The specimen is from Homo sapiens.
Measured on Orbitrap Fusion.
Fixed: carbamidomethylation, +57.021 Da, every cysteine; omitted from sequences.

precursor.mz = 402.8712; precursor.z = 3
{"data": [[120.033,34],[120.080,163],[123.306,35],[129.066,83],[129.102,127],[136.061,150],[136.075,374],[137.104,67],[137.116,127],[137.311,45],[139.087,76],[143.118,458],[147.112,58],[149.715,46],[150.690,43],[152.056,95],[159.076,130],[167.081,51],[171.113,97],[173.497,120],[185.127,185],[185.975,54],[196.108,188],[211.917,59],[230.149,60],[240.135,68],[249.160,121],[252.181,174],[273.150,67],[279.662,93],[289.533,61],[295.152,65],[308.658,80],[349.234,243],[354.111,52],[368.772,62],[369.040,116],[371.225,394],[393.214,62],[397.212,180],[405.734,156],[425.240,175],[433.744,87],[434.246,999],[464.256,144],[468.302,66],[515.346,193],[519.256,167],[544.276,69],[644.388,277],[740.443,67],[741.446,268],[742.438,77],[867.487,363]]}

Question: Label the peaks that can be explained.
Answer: 252.181 y2+ +PK(+8), 349.234 y3+ +P, 515.346 y4+ +R(+10), 644.388 y5+ +E, 741.446 y6+ +P, 371.225 y6++, 129.066 b2+ +AG, 137.116 y1-H2O+, 405.734 y7-H3PO4++, 867.487 y8-H3PO4+, 434.246 y8-H3PO4++, 143.118 int GL-CO, 171.113 int GL, 393.214 int PER(+10), 742.438 y6+ M+1

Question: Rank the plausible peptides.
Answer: AGLGS(ph)PER(+10)PPK(+8)
Match probability: 99%

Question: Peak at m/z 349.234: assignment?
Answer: The ion observed at m/z 349.234 is y3+. It represents the last 3 residues (PPK), charge 1+.

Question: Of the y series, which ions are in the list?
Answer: y2, y3, y4, y5 and y6.